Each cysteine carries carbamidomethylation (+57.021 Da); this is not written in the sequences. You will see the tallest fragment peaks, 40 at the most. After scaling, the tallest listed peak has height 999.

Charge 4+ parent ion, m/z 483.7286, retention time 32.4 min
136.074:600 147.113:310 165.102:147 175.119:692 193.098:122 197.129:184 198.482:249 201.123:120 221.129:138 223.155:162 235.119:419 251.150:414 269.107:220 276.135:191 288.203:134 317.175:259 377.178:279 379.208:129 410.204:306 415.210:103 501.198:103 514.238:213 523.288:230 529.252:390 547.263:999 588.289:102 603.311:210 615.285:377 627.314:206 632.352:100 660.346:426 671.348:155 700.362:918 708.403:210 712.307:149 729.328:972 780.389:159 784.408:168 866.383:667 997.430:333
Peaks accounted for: y_1 = 175.119 | y_3 = 377.178 | y_4 = 514.238 | y_5 = 615.285 | y_6 = 729.328 | y_7 = 866.383 | y_8 = 997.430 | b_2 = 235.119 | b_5 = 547.263 | b_6 = 660.346 | y_6-NH3 = 712.307 | b_4-H2O = 415.210 | b_5-H2O = 529.252 | a_6 = 632.352 | int MH = 269.107 | int FQ = 276.135 | int PPTN = 410.204 | int PPTNI = 523.288
Candidate: HPPTNIFQMHNTHSDR, very strong
Molecular formula: C82H122N28O25S
Calculated monoisotopic mass: 1930.8857 Da
Explained intensity: 58%
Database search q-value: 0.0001
Observed mass: 1930.885 Da
Stretches of unproven order: H1-P2, P3-N5, F7-Q8, S14-D15

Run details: Organism: Schistosoma mansoni. Recorded for this sample: material: esophageal fragment; time: adult, 45 days after mouse infection. The digest was prepared with trypsin.